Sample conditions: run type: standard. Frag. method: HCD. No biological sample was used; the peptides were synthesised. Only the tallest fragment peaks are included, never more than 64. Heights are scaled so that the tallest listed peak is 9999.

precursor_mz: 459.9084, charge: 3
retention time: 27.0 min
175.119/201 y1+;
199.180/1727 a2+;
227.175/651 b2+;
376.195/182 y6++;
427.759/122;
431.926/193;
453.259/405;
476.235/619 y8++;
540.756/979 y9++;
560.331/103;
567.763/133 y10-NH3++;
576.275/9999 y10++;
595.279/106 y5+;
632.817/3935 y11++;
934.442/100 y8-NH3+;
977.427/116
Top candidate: ILAEAERFGSER - 99%
PTMs: none
Molecular formula: C59H96N18O20
Precursor error: -1.1 ppm
Intensity explained: 95%
Measured neutral mass: 1376.703 Da